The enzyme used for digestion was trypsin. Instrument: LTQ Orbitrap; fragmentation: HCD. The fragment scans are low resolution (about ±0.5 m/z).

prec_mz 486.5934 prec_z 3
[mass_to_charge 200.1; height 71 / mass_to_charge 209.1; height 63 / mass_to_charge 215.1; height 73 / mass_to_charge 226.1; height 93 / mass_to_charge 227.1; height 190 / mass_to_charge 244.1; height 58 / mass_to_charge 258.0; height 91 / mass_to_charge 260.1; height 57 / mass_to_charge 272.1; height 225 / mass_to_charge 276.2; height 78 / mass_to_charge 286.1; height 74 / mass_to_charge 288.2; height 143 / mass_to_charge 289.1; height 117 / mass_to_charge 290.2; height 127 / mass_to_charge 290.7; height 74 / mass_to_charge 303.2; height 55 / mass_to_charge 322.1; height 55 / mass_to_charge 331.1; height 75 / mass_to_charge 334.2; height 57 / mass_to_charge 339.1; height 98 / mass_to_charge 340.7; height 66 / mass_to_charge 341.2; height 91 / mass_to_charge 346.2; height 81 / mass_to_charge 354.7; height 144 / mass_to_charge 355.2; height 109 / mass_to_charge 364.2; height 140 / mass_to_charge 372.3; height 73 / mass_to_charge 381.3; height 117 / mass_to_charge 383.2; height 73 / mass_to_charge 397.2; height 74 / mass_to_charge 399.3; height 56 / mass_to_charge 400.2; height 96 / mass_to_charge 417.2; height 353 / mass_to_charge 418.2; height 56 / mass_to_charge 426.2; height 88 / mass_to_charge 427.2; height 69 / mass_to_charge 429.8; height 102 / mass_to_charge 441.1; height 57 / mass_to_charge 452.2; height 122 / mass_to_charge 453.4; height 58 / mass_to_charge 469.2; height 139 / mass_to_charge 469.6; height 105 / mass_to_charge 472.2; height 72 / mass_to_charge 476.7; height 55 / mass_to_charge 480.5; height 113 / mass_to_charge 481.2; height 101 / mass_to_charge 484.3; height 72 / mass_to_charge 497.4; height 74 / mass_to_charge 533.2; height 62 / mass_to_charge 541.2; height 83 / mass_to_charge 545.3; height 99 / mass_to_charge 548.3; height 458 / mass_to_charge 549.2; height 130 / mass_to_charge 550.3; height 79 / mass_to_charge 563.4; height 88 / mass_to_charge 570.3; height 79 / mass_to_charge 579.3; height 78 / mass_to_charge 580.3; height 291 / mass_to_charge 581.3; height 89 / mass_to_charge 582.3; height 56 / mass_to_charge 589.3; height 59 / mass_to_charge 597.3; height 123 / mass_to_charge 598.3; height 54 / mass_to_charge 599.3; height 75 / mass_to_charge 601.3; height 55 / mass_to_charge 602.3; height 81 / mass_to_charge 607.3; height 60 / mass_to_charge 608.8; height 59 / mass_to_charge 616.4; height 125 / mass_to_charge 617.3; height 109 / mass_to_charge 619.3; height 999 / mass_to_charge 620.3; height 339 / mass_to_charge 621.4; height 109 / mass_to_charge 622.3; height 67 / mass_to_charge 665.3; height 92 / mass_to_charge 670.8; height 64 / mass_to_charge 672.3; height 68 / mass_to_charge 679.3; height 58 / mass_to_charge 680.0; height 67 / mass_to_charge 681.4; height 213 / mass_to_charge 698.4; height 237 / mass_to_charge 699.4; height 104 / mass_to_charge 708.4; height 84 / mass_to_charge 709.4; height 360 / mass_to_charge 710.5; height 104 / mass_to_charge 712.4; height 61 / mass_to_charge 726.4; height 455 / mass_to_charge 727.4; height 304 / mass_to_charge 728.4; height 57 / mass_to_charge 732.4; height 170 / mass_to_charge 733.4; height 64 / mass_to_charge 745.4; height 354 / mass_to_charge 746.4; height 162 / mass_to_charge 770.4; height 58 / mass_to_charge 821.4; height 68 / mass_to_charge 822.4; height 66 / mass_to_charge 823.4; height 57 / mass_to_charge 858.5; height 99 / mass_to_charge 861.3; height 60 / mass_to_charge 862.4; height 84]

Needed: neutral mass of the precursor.
Computed: 1456.758 Da. Method: (m/z − 1.00728) × 3.

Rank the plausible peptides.
QLRAQEIAMQNR
Match confidence: 0.99

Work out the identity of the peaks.
y2: 289.1
y3: 417.2
y4: 548.3
y5: 619.3
y6: 732.4
y10(2+): 608.8
y11(2+): 665.3
b5: 597.3
b6: 726.4
b6(2+): 364.2
y2-NH3: 272.1
y5-NH3: 602.3
b3-NH3: 381.3
b4-NH3: 452.2
b5-H2O: 579.3
b5-NH3: 580.3
b6-H2O: 708.4
y3 13C: 418.2
y4 13C: 549.2
b5-NH3 13C: 581.3
b5 13C: 598.3
y5 13C: 620.3
y6 13C: 733.4

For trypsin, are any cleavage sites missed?
1: after R3.